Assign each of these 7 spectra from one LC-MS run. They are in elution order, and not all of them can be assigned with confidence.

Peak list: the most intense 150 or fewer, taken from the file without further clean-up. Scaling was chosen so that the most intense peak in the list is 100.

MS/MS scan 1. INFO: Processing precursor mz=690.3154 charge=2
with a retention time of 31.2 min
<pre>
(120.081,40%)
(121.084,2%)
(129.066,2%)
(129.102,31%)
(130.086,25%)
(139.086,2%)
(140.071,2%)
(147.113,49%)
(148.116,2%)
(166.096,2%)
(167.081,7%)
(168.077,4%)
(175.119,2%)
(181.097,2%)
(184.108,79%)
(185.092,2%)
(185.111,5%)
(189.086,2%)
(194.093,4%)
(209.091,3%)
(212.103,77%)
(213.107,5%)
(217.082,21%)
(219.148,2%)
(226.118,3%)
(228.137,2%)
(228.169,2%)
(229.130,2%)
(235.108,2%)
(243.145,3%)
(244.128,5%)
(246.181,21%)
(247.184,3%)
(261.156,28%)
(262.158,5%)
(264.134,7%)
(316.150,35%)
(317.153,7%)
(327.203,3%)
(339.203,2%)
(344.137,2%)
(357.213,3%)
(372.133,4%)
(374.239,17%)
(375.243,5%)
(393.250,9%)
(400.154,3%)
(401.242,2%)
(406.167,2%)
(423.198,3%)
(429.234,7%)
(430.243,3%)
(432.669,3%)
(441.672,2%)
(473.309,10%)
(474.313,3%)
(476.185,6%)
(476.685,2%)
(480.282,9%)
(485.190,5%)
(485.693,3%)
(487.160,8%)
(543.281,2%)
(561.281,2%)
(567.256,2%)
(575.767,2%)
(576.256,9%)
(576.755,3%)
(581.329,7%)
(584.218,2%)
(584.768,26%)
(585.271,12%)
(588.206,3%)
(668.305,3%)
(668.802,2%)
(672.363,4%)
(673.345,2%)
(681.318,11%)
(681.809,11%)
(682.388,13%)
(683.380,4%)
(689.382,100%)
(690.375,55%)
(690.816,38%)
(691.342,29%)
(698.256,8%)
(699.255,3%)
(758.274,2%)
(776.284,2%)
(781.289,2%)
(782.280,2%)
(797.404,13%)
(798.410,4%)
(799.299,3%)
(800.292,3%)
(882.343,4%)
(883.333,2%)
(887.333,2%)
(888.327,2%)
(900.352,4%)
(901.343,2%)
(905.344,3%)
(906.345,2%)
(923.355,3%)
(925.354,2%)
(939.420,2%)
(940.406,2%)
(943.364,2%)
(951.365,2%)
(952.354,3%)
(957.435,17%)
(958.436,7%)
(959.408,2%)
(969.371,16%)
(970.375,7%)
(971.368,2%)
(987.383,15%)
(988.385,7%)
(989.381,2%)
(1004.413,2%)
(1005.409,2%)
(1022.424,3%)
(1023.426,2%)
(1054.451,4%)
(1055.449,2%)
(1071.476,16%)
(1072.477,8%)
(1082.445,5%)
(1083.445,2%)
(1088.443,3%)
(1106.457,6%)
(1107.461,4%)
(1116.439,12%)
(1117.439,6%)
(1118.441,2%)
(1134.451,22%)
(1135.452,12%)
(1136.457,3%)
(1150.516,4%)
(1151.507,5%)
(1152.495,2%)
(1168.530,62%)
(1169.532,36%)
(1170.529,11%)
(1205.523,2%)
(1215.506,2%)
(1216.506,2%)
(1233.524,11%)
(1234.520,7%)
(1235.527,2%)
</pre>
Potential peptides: {"QT[-18.0106]PNC[+57.0215]DTTSFVK": "90%"}
Theoretical neutral mass: 1378.6187 Da; Mass error: -1.8 ppm; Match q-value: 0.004; Protein match: Complement component c3-1 (C3, F8R8R0); Species: Dicentrarchus labrax; Residues the ladder does not order: Q1-T2
Fragment assignments: 147.113 is y1, 246.181 is y2, 393.250 is y3, 480.282 is y4, 581.329 is y5, 797.404 is y7, 957.435 is y8, 1071.476 is y9, 1168.530 is y10, 584.768 is y10 2+, 212.103 is b2, 423.198 is b4, 698.256 is b6, 799.299 is b7, 900.352 is b8, 987.383 is b9, 1134.451 is b10, 1233.524 is b11, 129.102 is y1-H2O, 130.086 is y1-NH3, 228.169 is y2-H2O, 939.420 is y8-H2O, 940.406 is y8-NH3, 1054.451 is y9-NH3, 1150.516 is y10-H2O, 1151.507 is y10-NH3, 575.767 is y10-H2O 2+, 576.256 is y10-NH3 2+, 194.093 is b2-H2O, 406.167 is b4-NH3, 781.289 is b7-H2O, 782.280 is b7-NH3, 882.343 is b8-H2O, 883.333 is b8-NH3, 969.371 is b9-H2O, 1116.439 is b10-H2O, 1215.506 is b11-H2O, 184.108 is a2, 1106.457 is a10, 1205.523 is a11, 681.318 is p-H2O 2+, 681.809 is p-NH3 2+, 181.097 is int(T[-18.0106]P), 189.086 is int(TS), 217.082 is int(DT), 235.108 is int(SF), 372.133 is int(PNC[+57.0215]), 487.160 is int(PNC[+57.0215]D), 588.206 is int(PNC[+57.0215]DT), 120.081 is immonium F, 121.084 is immonium F M+1, 148.116 is y1 M+1, 185.111 is a2 M+1, 213.107 is b2 M+1, 247.184 is y2 M+1, 576.755 is y10-NH3 2+ M+1, 585.271 is y10 2+ M+1, 699.255 is b6 M+1, 798.410 is y7 M+1, 958.436 is y8 M+1, 970.375 is b9-H2O M+1, 988.385 is b9 M+1, 989.381 is b9 M+2, 1055.449 is y9-NH3 M+1, 1072.477 is y9 M+1, 1107.461 is a10 M+1, 1117.439 is b10-H2O M+1, 1118.441 is b10-H2O M+2, 1135.452 is b10 M+1, 1136.457 is b10 M+2, 1169.532 is y10 M+1, 1170.529 is y10 M+2, 1216.506 is b11-H2O M+1, 1234.520 is b11 M+1, 1235.527 is b11 M+2

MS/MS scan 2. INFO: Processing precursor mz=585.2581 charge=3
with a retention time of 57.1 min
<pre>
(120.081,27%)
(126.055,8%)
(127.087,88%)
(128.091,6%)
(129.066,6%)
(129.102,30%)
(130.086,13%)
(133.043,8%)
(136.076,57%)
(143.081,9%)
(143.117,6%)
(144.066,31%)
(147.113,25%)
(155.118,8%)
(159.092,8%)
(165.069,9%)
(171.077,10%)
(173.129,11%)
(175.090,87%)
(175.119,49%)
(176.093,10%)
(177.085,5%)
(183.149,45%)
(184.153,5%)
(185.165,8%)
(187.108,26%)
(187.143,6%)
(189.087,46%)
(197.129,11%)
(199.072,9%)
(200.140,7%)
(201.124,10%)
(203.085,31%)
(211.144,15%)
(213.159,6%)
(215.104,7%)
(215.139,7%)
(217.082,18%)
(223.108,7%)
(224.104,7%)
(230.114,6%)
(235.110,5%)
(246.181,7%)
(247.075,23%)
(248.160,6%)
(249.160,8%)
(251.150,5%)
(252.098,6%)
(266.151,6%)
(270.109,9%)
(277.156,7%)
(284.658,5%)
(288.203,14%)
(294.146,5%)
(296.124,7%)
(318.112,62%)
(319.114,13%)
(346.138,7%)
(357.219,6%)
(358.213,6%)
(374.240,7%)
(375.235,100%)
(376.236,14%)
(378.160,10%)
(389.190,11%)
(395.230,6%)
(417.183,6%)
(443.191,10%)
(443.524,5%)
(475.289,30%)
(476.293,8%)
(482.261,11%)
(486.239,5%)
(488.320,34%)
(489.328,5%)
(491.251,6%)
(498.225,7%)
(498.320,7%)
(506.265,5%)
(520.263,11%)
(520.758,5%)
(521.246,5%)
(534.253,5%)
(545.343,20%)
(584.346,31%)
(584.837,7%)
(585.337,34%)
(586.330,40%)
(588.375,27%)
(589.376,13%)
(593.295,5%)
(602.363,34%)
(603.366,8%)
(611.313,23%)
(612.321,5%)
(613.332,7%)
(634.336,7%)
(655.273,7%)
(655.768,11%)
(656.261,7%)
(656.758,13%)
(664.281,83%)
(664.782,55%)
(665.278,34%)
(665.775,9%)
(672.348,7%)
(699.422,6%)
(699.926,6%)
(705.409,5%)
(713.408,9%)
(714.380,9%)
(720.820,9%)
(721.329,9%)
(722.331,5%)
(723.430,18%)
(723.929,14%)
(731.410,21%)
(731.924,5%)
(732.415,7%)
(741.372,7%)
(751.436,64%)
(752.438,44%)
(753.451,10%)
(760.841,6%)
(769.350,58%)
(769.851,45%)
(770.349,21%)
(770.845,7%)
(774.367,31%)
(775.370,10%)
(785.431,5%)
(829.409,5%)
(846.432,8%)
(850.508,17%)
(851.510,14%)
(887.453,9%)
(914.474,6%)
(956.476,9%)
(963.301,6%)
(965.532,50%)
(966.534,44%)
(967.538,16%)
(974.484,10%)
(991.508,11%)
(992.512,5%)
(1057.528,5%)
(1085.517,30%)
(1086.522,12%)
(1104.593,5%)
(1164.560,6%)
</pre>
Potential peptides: {"DTPLPC[+57.0215]DSDENISIR with a sodium ion in place of a proton (+21.982 Da) (unlocalised)": "90%"}
Fragment assignments: 175.119 is y1, 288.203 is y2, 375.235 is y3, 488.320 is y4, 602.363 is y5, 731.410 is y6, 846.432 is y7, 664.281 is y11 2+, 720.820 is y12 2+, 769.350 is y13 2+, 217.082 is b2, 714.380 is y6-NH3, 829.409 is y7-NH3, 655.273 is y11-H2O 2+, 655.768 is y11-NH3 2+, 760.841 is y13-NH3 2+, 199.072 is b2-H2O, 296.124 is b3-H2O, 506.265 is b5-H2O, 189.087 is a2, 133.043 is immonium C(cam), 376.236 is y3 M+1, 489.328 is y4 M+1, 603.366 is y5 M+1, 664.782 is y11 2+ M+1, 665.278 is y11 2+ M+2, 665.775 is y11 2+ M+3, 732.415 is y6 M+1, 769.851 is y13 2+ M+1, 770.349 is y13 2+ M+2, 770.845 is y13 2+ M+3

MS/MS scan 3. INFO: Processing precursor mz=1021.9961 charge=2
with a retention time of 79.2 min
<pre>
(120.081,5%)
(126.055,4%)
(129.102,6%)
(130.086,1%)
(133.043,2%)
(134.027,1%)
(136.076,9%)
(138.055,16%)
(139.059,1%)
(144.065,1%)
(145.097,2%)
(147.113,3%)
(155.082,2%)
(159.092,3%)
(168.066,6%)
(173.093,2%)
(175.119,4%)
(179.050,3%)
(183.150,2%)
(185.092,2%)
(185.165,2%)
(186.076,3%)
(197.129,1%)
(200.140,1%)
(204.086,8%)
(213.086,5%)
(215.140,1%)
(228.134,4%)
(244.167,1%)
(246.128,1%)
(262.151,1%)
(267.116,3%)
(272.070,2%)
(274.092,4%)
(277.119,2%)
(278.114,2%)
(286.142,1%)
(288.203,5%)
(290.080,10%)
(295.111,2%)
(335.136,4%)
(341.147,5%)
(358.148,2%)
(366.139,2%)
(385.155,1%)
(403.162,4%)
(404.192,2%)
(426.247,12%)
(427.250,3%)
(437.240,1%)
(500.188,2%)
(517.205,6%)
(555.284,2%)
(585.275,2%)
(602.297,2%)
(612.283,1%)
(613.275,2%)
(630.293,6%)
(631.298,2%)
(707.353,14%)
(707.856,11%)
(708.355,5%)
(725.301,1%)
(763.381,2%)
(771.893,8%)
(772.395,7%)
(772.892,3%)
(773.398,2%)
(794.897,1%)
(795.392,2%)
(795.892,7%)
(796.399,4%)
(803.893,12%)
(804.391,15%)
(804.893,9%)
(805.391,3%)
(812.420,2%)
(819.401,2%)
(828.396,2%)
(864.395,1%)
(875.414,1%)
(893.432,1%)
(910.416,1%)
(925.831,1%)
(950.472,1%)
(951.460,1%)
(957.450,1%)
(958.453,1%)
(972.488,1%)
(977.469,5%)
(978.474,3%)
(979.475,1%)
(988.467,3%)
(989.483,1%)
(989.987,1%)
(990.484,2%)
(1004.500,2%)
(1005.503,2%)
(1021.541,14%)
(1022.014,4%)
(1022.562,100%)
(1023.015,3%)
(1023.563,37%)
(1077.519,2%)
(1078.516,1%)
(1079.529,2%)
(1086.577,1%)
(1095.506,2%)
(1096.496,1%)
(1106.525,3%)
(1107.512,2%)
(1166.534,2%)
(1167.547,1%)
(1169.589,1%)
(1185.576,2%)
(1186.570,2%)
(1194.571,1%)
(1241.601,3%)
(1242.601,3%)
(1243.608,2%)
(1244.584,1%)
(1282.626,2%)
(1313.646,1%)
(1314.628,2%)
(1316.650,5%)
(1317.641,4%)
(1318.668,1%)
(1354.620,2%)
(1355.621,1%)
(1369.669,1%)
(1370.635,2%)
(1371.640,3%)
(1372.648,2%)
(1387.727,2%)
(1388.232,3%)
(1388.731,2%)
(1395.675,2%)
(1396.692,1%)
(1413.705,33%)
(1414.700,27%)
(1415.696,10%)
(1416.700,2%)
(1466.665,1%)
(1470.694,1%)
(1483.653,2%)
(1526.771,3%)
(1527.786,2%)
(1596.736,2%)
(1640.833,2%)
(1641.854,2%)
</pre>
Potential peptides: {"C[+57.0215]Q[+0.9840]LNLPPIEGTTYEPPGR": "99%"}
Theoretical neutral mass: 2041.9779 Da; Mass error: -0.1 ppm; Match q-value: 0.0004; Protein match: Sushi domain-containing protein (A0A8C4NNZ1); Species: Dicentrarchus labrax; Residues the ladder does not order: C1-Q2, P7-I8, G10-T11, T12-Y13, P15-G17
Fragment assignments: 175.119 is y1, 426.247 is y4, 555.284 is y5, 819.401 is y7, 977.469 is y9, 1106.525 is y10, 1316.650 is y12, 1413.705 is y13, 707.353 is y13 2+, 1526.771 is y14, 1640.833 is y15, 290.080 is b2, 403.162 is b3, 517.205 is b4, 630.293 is b5, 1395.675 is y13-H2O, 272.070 is b2-H2O, 385.155 is b3-H2O, 500.188 is b4-NH3, 612.283 is b5-H2O, 613.275 is b5-NH3, 1470.694 is b13-H2O, 133.043 is a1, 602.297 is a5, 437.240 is int(PPIE), 136.076 is immonium Y, 427.250 is y4 M+1, 631.298 is b5 M+1, 707.856 is y13 2+ M+1, 708.355 is y13 2+ M+2, 978.474 is y9 M+1, 979.475 is y9 M+2, 1414.700 is y13 M+1, 1415.696 is y13 M+2, 1416.700 is y13 M+3, 1527.786 is y14 M+1

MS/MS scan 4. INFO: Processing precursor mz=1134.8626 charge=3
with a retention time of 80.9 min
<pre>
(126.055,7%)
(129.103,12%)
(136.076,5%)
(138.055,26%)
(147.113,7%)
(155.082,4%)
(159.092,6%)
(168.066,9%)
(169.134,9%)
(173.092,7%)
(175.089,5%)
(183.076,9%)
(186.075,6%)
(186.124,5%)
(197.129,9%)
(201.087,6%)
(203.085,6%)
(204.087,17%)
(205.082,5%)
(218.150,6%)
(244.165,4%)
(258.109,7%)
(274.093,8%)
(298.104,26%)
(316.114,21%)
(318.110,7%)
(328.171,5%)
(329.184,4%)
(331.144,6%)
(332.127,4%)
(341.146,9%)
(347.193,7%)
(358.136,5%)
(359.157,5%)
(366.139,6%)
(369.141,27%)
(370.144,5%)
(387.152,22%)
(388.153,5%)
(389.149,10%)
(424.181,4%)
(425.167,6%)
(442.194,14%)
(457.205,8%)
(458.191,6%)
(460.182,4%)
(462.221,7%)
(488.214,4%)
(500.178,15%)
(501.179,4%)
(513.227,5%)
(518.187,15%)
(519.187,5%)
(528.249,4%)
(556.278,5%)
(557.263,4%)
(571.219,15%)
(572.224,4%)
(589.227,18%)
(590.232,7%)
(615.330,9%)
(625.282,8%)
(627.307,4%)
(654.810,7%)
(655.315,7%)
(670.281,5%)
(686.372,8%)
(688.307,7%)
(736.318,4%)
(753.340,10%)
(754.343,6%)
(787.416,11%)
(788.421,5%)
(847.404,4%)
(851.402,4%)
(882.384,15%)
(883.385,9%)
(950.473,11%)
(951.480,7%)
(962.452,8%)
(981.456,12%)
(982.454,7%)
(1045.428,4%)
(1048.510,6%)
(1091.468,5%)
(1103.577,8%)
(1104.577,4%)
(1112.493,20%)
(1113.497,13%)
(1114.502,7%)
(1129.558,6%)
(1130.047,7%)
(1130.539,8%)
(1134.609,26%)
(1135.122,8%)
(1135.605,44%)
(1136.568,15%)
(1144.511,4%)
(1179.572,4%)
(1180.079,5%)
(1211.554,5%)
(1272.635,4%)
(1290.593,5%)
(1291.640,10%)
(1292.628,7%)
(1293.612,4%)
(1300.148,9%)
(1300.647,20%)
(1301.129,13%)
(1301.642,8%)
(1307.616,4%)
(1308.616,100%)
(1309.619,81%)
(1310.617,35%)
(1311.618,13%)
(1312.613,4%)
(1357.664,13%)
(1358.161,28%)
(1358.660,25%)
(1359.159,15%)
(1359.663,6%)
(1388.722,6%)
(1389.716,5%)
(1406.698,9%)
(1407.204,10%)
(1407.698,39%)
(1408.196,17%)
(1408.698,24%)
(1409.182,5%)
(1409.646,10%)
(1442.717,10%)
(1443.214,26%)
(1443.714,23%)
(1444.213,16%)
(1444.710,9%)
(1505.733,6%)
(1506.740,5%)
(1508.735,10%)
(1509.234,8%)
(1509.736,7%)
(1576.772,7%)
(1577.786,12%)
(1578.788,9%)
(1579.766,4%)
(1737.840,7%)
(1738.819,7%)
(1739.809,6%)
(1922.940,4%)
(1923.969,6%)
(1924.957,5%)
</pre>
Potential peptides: {"EADAMAVDGGQVYTAGKC[+57.0215]GLVPVMVEQYDEAK picked at isotope +1": "99%"}
Theoretical neutral mass: 3400.5625 Da; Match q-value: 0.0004; Residues the ladder does not order: E1-A2, G9-Q11, Y13-A15, G16-K17, G19-L20
Fragment assignments: 147.113 is y1, 218.150 is y2, 347.193 is y3, 462.221 is y4, 625.282 is y5, 753.340 is y6, 882.384 is y7, 981.456 is y8, 1112.493 is y9, 1211.554 is y10, 1308.616 is y11, 654.810 is y11 2+, 1407.698 is y12, 1577.786 is y14, 1737.840 is y15, 1922.940 is y17, 1129.558 is y20 2+, 1300.148 is y24 2+, 1357.664 is y25 2+, 1442.717 is y27 2+, 201.087 is b2, 316.114 is b3, 387.152 is b4, 518.187 is b5, 589.227 is b6, 688.307 is b7, 1045.428 is b11, 1144.511 is b12, 129.103 is y1-H2O, 329.184 is y3-H2O, 736.318 is y6-NH3, 1290.593 is y11-H2O, 183.076 is b2-H2O, 298.104 is b3-H2O, 369.141 is b4-H2O, 500.178 is b5-H2O, 571.219 is b6-H2O, 670.281 is b7-H2O, 173.092 is a2, 359.157 is a4, 169.134 is int(VP-CO), 175.089 is int(AM-CO), 186.124 is int(GK), 197.129 is int(VP), 203.085 is int(AM), 258.109 is int(EQ), 318.110 is int(DAM), 328.171 is int(PVM), 331.144 is int(C[+57.0215]GL), 358.136 is int(DGGQ), 389.149 is int(ADAM), 556.278 is int(PVMVE), 136.076 is immonium Y, 370.144 is b4-H2O M+1, 388.153 is b4 M+1, 501.179 is b5-H2O M+1, 519.187 is b5 M+1, 572.224 is b6-H2O M+1, 590.232 is b6 M+1, 655.315 is y11 2+ M+1, 754.343 is y6 M+1, 883.385 is y7 M+1, 982.454 is y8 M+1, 1113.497 is y9 M+1, 1114.502 is y9 M+2, 1300.647 is y24 2+ M+1, 1309.619 is y11 M+1, 1310.617 is y11 M+2, 1311.618 is y11 M+3, 1358.161 is y25 2+ M+1, 1358.660 is y25 2+ M+2, 1359.159 is y25 2+ M+3, 1408.698 is y12 M+1, 1443.214 is y27 2+ M+1, 1443.714 is y27 2+ M+2, 1444.213 is y27 2+ M+3, 1578.788 is y14 M+1

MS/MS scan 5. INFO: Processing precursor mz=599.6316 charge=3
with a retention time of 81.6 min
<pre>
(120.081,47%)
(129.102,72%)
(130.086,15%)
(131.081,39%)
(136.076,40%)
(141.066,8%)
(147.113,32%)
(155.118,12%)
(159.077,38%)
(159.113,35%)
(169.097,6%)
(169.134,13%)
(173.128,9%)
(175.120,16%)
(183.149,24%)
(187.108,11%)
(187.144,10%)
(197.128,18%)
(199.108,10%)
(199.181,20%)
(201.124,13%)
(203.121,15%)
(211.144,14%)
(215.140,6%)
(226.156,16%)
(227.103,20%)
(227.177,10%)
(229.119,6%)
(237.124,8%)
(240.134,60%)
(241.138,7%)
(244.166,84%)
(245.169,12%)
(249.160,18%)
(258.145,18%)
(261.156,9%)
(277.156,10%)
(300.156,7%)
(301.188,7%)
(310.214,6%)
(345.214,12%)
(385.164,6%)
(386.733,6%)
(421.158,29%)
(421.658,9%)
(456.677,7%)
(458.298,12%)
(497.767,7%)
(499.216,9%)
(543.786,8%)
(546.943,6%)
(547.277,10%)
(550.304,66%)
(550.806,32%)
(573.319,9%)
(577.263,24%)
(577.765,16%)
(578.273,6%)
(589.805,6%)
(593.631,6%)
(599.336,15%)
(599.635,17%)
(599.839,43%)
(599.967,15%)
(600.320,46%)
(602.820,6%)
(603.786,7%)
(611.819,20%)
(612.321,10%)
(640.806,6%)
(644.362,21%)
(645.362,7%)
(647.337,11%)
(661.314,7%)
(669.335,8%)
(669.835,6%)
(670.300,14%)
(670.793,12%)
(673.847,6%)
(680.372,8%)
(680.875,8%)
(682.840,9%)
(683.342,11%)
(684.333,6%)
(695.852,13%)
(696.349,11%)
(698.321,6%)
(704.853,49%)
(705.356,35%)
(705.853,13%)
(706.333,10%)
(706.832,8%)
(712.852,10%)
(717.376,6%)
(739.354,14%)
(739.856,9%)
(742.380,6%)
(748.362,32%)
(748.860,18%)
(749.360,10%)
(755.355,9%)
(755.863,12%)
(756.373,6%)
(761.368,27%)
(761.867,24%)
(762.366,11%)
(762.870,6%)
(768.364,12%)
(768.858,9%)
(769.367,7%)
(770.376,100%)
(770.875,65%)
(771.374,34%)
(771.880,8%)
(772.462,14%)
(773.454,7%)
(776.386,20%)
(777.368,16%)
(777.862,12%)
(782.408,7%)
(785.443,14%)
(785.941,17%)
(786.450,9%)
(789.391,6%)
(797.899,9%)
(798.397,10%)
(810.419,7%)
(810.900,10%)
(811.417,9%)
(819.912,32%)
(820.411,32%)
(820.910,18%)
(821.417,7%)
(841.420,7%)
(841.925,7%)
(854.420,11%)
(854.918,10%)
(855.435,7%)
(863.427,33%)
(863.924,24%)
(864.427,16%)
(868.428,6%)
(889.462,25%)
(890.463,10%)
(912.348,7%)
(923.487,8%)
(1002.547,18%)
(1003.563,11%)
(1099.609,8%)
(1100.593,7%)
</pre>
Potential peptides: {"ASVMADIDALKADITPK + a calcium ion in place of two protons (+37.947 Da) (site open)": "90%"}
Protein match: Apolipoprotein A-I (LOC127362115, A0A8P4GDQ8); Species: Dicentrarchus labrax
Fragment assignments: 147.113 is y1, 244.166 is y2, 345.214 is y3, 458.298 is y4, 573.319 is y5, 644.362 is y6, 772.462 is y7, 386.733 is y7 2+, 611.819 is y11 2+, 669.335 is y12 2+, 704.853 is y13 2+, 770.376 is y14 2+, 819.912 is y15 2+, 546.943 is y15 3+, 863.427 is y16 2+, 159.077 is b2, 258.145 is b3, 912.348 is b9, 577.263 is b11 2+, 670.300 is b13 2+, 777.368 is b15 2+, 129.102 is y1-H2O, 130.086 is y1-NH3, 226.156 is y2-H2O, 602.820 is y11-H2O 2+, 695.852 is y13-H2O 2+, 761.368 is y14-H2O 2+, 810.900 is y15-H2O 2+, 854.420 is y16-H2O 2+, 141.066 is b2-H2O, 240.134 is b3-H2O, 603.786 is b12-H2O 2+, 768.364 is b15-H2O 2+, 131.081 is a2, 593.631 is p-H2O 3+, 599.635 is p 3+, 159.113 is int(SV-CO), 169.097 is int(SV-H2O), 187.108 is int(SV), 187.144 is int(IT-CO), 197.128 is int(IT-H2O), 199.108 is int(TP), 201.124 is int(DI-CO), 215.140 is int(IT), 229.119 is int(DI), 300.156 is int(ADI), 241.138 is b3-H2O M+1, 245.169 is y2 M+1, 547.277 is y15 3+ M+1, 577.765 is b11 2+ M+1, 599.967 is p 3+ M+1, 612.321 is y11 2+ M+1, 645.362 is y6 M+1, 669.835 is y12 2+ M+1, 696.349 is y13-H2O 2+ M+1, 705.356 is y13 2+ M+1, 705.853 is y13 2+ M+2, 761.867 is y14-H2O 2+ M+1, 762.366 is y14-H2O 2+ M+2, 762.870 is y14-H2O 2+ M+3, 770.875 is y14 2+ M+1, 771.374 is y14 2+ M+2, 771.880 is y14 2+ M+3, 820.411 is y15 2+ M+1, 820.910 is y15 2+ M+2, 821.417 is y15 2+ M+3, 854.918 is y16-H2O 2+ M+1, 863.924 is y16 2+ M+1, 864.427 is y16 2+ M+2

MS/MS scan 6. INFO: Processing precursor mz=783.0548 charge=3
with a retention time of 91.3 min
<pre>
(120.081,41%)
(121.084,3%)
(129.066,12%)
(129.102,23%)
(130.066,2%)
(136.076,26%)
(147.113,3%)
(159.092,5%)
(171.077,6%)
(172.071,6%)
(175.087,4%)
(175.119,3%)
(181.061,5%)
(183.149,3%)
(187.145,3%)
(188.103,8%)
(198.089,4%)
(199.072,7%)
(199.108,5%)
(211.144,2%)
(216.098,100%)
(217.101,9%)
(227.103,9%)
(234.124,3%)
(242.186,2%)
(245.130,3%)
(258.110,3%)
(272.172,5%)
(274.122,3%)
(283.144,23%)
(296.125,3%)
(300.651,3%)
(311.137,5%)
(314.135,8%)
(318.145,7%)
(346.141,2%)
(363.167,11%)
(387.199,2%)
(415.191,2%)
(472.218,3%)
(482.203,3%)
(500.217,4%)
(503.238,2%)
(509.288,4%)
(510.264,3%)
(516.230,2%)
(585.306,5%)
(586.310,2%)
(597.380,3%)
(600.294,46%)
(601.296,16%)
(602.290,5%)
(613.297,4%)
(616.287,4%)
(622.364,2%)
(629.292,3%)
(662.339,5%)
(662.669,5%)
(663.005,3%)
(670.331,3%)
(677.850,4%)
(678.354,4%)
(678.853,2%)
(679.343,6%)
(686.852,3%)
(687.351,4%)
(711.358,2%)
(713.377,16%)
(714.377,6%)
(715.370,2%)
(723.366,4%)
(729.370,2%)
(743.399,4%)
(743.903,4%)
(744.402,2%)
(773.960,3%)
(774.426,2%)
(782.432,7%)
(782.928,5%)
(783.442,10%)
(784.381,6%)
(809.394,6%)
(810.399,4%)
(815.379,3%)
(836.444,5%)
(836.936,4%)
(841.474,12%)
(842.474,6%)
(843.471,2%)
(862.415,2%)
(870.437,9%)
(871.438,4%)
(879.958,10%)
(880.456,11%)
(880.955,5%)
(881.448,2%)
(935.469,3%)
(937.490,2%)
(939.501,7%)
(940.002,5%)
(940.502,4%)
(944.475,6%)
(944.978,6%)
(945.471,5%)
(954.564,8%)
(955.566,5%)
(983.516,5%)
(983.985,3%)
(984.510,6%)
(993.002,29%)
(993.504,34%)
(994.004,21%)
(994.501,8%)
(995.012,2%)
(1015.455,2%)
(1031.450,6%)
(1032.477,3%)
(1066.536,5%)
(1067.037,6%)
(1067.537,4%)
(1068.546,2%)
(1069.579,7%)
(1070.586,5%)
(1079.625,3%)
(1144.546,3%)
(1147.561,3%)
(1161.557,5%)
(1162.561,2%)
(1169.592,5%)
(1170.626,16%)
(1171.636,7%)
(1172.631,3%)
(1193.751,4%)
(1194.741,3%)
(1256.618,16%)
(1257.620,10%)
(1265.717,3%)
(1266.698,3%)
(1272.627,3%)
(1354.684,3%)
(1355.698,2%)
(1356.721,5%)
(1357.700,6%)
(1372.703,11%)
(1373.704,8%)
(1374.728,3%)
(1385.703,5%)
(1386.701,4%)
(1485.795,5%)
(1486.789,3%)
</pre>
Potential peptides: no peptide assigned

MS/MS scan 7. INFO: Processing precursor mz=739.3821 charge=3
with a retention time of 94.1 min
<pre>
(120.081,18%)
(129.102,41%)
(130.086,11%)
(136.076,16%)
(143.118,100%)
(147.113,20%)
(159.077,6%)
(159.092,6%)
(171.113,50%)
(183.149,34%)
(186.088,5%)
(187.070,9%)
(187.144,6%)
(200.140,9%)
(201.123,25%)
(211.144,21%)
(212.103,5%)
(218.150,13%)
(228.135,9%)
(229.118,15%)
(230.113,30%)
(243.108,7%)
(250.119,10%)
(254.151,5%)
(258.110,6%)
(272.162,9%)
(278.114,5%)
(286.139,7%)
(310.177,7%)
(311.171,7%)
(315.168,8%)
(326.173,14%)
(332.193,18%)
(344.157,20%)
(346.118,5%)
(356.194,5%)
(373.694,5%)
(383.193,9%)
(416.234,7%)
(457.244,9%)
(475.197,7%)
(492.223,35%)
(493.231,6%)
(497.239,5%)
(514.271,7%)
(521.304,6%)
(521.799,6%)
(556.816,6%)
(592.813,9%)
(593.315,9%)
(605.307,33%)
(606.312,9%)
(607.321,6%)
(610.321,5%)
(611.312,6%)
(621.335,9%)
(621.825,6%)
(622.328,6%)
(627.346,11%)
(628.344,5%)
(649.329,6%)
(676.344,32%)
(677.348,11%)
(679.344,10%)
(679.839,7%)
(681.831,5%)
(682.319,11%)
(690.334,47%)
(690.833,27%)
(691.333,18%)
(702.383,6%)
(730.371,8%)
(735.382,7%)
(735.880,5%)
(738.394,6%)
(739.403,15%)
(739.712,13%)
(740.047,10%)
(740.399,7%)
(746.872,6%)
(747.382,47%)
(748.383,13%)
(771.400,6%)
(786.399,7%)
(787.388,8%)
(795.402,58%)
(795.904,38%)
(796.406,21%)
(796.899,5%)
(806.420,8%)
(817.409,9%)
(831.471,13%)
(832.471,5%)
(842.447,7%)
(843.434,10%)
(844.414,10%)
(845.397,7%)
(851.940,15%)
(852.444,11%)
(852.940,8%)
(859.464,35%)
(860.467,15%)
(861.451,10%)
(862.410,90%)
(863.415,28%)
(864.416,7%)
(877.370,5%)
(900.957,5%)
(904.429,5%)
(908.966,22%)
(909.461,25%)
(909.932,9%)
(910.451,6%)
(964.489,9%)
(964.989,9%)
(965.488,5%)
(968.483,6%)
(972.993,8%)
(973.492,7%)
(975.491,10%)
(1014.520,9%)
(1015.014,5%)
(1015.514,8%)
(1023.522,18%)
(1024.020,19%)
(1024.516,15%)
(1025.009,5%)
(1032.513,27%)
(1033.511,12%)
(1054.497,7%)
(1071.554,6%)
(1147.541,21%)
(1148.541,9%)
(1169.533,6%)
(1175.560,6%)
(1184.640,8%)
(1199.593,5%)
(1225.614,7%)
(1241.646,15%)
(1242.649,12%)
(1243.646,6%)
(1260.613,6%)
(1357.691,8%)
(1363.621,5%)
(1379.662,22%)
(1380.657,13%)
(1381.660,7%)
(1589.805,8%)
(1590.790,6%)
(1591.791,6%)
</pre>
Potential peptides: no peptide assigned

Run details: The sample was prepared from Dicentrarchus labrax. Serum proteins run briefly into SDS-PAGE, excised as a single band, trypsin digested; peptides separated by reverse-phase nanoLC (Vanquish Neo) and analysed label-free on an Orbitrap Exploris 480. Sample details: material: blood serum. Peptides were produced with trypsin as the protease. Measurements were performed with Orbitrap Exploris 480 as the instrument.